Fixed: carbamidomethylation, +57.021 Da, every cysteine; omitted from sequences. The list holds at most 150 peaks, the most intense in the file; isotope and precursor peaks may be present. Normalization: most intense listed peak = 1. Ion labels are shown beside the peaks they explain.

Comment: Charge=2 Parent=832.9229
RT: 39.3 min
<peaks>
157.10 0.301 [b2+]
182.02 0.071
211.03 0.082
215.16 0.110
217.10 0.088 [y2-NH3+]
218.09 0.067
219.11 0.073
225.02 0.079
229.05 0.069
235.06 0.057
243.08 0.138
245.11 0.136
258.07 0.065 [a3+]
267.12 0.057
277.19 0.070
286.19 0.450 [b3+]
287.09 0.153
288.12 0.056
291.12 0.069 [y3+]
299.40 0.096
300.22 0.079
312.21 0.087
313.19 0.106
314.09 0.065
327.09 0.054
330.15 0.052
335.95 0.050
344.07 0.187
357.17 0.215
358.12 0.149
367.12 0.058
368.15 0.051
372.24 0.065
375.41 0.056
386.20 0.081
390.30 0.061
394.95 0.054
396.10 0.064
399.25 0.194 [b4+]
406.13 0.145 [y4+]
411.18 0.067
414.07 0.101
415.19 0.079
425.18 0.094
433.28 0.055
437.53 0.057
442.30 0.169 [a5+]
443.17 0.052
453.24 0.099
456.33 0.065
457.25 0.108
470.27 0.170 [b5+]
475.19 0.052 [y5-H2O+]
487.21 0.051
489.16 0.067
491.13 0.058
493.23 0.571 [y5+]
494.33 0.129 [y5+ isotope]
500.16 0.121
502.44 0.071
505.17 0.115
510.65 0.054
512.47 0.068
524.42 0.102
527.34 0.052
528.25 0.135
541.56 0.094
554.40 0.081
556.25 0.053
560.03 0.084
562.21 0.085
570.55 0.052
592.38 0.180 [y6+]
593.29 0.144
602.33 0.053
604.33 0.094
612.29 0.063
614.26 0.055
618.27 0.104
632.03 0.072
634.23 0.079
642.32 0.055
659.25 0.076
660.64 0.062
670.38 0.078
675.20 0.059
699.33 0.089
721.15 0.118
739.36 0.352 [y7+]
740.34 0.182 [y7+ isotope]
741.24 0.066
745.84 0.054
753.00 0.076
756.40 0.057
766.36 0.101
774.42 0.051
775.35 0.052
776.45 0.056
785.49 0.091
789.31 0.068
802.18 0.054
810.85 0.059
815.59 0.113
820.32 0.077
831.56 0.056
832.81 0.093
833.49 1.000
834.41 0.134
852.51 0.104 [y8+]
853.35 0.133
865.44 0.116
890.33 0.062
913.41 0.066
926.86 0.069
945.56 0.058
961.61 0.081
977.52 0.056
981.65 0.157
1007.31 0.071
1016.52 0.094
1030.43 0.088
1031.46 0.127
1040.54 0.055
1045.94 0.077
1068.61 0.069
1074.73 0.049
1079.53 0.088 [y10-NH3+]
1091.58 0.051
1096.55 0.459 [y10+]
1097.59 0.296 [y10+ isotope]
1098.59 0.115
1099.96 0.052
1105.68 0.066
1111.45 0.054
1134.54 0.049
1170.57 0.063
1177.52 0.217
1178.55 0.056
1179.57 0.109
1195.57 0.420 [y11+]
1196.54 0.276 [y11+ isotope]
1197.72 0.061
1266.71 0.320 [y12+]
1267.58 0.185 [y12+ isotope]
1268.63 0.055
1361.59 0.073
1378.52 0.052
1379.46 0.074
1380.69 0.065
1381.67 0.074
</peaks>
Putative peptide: GVELAVDEIFVSDGSK
How sure: 99%
Not ruled out: n/a
Mods: none
Chemical formula: C73H117N17O27
Error: +0.5 ppm
Matched intensity: 32%
Backbone bonds with an ion: 11 of 15
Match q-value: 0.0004
Order not shown by the fragments: G1-V2, D7-E8, G14-K16

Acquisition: The sample: organism: enrichment culture (Acetobacterium wieringae and Comamonas sp.); material: cells; medium: H2/bicarbonate minimal medium; treatment: isoprene; time: 10 days. The digestion used trypsin. Precursors were fragmented using HCD; instrument: Orbitrap Fusion Lumos. Low-resolution MS/MS; allow 0.5 m/z on fragment masses.